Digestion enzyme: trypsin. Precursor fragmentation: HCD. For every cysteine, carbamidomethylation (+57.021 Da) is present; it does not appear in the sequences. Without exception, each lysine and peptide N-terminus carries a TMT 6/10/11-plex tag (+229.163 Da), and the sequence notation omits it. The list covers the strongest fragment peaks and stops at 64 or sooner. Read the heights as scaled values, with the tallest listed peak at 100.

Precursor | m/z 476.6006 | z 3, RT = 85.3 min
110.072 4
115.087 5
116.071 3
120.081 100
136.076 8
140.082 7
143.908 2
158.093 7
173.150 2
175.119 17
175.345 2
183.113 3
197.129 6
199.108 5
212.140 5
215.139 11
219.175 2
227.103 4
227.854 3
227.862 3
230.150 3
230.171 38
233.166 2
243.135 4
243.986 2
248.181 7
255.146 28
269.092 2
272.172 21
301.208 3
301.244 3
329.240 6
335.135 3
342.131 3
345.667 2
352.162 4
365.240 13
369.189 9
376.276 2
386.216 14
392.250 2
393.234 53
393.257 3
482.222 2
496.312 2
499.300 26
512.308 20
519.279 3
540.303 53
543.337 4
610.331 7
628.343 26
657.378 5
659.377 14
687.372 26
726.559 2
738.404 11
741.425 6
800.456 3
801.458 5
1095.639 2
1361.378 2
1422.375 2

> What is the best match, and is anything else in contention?
YFFLELNPR
Certainty: 99%

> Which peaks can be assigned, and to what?
120.081 = imm F, 540.303 = b2, 393.234 = b1, 230.171 = tag ion, 255.146 = y2-NH3, 499.300 = y4, 628.343 = y5, 687.372 = b3, 272.172 = y2, 512.308 = a2, 175.119 = y1, 386.216 = y3, 659.377 = a3, 365.240 = a1, 215.139 = LE-CO internal, 369.189 = y3-NH3, 136.076 = imm Y, 158.093 = y1-NH3, 610.331 = y5-H2O, 741.425 = y6, 243.135 = LE internal, 800.456 = b4

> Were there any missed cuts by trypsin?
Zero missed sites.

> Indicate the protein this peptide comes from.
Acetyl-CoA carboxylase, isoform A (Acc, A1Z784), residues 570 to 578; the same sequence is also encoded elsewhere (other genes: 1).